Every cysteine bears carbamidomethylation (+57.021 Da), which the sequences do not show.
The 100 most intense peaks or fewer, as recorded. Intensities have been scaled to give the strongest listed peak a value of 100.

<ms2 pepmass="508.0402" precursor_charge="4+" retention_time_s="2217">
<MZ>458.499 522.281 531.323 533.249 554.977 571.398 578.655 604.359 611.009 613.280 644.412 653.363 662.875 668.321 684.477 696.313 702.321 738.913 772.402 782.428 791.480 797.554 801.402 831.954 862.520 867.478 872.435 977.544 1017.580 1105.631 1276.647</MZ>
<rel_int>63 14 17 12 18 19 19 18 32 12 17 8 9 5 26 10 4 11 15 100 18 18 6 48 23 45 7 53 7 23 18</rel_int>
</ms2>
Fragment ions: 531.32 [y4]; 644.41 [y5 +L]; 791.48 [y6 +F]; 862.52 [y7 +A]; 977.54 [y8 +D]; 1105.63 [y9 +K]; 738.91 [y12(2+) +EEL]; 782.43 [y13(2+) +S]; 831.95 [y14(2+) +V]; 554.98 [y14(3+)]; 867.48 [y15(2+) +A]; 578.66 [y15(3+)]; 611.01 [y16(3+) +P]
Proposed peptide: VVPAVSEELKDAFLKDIR (0.99)
Modified residues: none
Formula: C92H153N23O28
Theoretical neutral mass: 2028.1255 Da
Precursor error: +3.0 ppm
Matched intensity: 61%
Bonds covered: 11 of 17
Protein: Eukaryotic translation initiation factor 2 subunit alpha (EIF2A, Q9FE78)

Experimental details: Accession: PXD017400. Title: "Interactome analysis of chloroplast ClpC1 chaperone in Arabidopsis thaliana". Species of origin: Arabidopsis thaliana. The sample: material: rosette leaf, StrepTactin affinity eluate. Peptides were produced with trypsin as the protease. MS/MS acquired on Q Exactive.